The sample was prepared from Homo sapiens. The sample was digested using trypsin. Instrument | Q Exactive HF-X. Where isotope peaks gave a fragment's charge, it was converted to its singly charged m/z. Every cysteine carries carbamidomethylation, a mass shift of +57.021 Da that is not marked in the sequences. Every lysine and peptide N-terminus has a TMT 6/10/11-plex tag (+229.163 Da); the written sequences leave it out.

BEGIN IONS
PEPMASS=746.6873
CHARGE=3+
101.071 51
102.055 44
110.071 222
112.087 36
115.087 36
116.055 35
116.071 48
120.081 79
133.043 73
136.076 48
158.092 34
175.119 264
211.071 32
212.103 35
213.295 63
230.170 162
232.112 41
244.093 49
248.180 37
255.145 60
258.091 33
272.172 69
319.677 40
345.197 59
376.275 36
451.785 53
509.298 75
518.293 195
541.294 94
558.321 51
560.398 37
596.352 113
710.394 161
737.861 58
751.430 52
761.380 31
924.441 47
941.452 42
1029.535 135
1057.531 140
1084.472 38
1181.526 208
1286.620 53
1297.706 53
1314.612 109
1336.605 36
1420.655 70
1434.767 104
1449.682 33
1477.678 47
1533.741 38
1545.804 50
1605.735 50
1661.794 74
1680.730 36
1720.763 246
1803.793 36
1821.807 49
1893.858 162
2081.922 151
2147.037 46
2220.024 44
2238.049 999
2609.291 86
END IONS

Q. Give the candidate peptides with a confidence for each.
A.
1. DGRPLCEPCYQDTLER, 99%

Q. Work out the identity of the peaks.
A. 101.071 immonium Q, 102.055 immonium E, 112.087 immonium R-NH3, 133.043 immonium C(cam), 136.076 immonium Y, 158.092 y1-NH3, 175.119 y1, 230.170 intact tag, 319.677 b4-NH3 2+, 345.197 b1, 518.293 y4, 541.294 b3-NH3, 558.321 b3, 751.430 b5-NH3, 761.380 y6, 924.441 y7, 1029.535 a7, 1057.531 b7, 1084.472 y8, 1181.526 y9, 1286.620 a9, 1314.612 b9, 1449.682 a10, 1477.678 b10, 1605.735 b11, 1680.730 y13, 1720.763 b12, 1803.793 b13-H2O, 1821.807 b13, 1893.858 y15, 2238.049 p

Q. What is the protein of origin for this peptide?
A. Filamin-binding LIM protein 1 (FBLIM1, Q8WUP2), residues 227 to 242.